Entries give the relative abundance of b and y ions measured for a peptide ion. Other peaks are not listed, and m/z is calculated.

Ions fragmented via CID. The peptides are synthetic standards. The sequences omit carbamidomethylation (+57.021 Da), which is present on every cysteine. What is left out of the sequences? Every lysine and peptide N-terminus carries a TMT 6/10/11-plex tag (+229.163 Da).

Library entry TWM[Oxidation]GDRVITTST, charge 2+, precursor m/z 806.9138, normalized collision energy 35
331.218 <110> b1+
409.193 <20> y4+
496.745 <100> b6++
517.297 <90> b2+
546.279 <60> b7++
602.821 <230> b8++
621.345 <90> y6+
653.345 <160> b9++
664.333 <60> b3+
703.869 <300> b10++
721.354 <10> b4+
747.385 <350> b11++
777.446 <999> y7+
836.381 <480> b5+
892.473 <20> y8+
949.495 <110> y9+
992.482 <30> b6+
1091.551 <20> b7+
1096.530 <70> y10+
1204.635 <80> b8+
1282.610 <100> y11+
1305.682 <30> b9+
1406.730 <10> b10+

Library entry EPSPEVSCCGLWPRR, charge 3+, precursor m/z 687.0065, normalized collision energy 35
214.640 <43> y3++
307.680 <14> y4++
331.220 <86> y2+
359.213 <185> b1+
392.732 <43> y6++
428.273 <43> y3+
456.266 <14> b2+
472.748 <71> y7++
543.298 <128> b3+
552.763 <29> y8++
596.279 <57> y9++
614.352 <43> y4+
645.813 <485> y10++
710.335 <43> y11++
727.436 <14> y5+
758.861 <86> y12++
769.393 <342> b5+
784.458 <29> y6+
802.377 <29> y13++
850.903 <999> y14++
868.461 <128> b6+
942.950 <371> b14++
944.488 <57> y7+
955.493 <57> b7+
1115.524 <29> b8+
1332.576 <29> b10+
1445.660 <29> b11+

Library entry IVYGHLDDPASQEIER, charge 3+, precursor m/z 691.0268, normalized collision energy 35
343.254 <26> b1+
400.237 <333> b5++
417.246 <26> y3+
442.323 <77> b2+
456.779 <128> b6++
465.238 <77> y8++
514.292 <230> b7++
546.288 <51> y4+
571.806 <999> b8++
605.386 <51> b3+
620.332 <51> b9++
636.807 <51> y11++
655.851 <205> b10++
662.407 <307> b4+
674.347 <51> y5+
761.379 <102> y6+
763.396 <26> b12++
799.466 <102> b5+
827.917 <51> b13++
832.416 <51> y7+
864.913 <26> y15++
884.459 <51> b14++
912.550 <77> b6+
929.469 <717> y8+
948.981 <77> b15++
1044.496 <128> y9+
1142.604 <51> b8+
1159.523 <179> y10+
1272.607 <51> y11+

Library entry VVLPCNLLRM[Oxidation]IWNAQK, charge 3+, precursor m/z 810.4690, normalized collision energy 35
329.239 <333> b1+
428.307 <333> b2+
541.391 <666> b3+
912.517 <999> b6+
945.008 <666> y13++
1051.084 <666> y15++